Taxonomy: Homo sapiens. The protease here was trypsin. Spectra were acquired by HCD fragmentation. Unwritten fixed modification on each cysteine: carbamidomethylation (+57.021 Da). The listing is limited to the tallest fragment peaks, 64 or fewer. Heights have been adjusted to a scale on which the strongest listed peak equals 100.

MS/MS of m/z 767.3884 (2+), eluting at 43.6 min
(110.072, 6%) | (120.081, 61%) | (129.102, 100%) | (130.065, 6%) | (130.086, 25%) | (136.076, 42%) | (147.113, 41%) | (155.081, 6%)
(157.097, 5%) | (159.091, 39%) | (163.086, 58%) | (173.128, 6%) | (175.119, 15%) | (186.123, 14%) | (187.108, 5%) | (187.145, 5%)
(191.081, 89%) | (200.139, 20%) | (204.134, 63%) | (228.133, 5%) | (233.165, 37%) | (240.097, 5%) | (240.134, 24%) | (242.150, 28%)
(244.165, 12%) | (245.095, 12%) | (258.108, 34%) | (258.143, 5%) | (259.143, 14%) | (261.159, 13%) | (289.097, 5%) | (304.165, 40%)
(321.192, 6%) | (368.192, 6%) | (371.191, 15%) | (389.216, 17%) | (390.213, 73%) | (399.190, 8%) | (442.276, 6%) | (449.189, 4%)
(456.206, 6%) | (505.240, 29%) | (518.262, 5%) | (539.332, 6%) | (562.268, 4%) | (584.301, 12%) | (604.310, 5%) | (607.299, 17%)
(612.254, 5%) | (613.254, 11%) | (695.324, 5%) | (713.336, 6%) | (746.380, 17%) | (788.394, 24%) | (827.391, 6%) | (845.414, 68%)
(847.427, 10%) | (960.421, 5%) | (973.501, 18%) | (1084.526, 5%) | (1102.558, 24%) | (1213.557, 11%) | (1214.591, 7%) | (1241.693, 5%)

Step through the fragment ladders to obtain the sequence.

Precursor m/z = 767.3884, charge = 2+, neutral mass = 1532.762 Da.

The y series goes from the C-terminus, and its starting value is water plus a proton (19.018):
y1 147.113: +128.095 = K
y2 204.134: +57.021 = G
y3 390.213: +186.079 = W
y4 505.240: +115.027 = D
y5 604.310: +99.070 = V
y7 788.394: +184.084 = a gap consistent with P + S
y8 845.414: +57.020 = G
y9 973.501: +128.087 = K
y10 1102.558: +129.057 = E
Intact peptide (MH+) less the final y ion: 431.21 = residues not identified by this step

b ions in order from the N-terminus, measured from a proton (1.007):
b1 191.081: +190.074 = F with the terminal +43.01
b2 304.165: +113.084 = L/I
b? 746.380: +442.215 = residues not identified by this step

Joining the ladders at b 304.165 and y 1102.558: 128.05 = Q

These steps get as far as (+43.01)-FLQEKG<gap 184.084>VDWGK, leaving the gaps open. Read L as L or I.

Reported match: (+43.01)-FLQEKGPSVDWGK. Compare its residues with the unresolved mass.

184.084 Da is PS, whose residues add up to 184.085.
The peptide's calculated mass is 1532.762 Da.

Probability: 99%
Assigned peaks:
ion	m/z
imm. F	120.081
y1-H2O+	129.102
y1-NH3+	130.086
y1+	147.113
int. GP	155.081
imm. W	159.091
a1+	163.086
y2-H2O+	186.123
y2-NH3+	187.108
b1+	191.081
y2+	204.134
int. QE-H2O	240.097
int. EK-H2O	240.134
int. LQ	242.150
int. QE	258.108
int. EK	258.143
b2+	304.165
int. LQE	371.191
y3+	390.213
int. PSVD	399.190
y4+	505.240
y5+	604.310
y11-NH3++	607.299
b6+	746.380
y7+	788.394
y8+	845.414
y9+	973.501
y10+	1102.558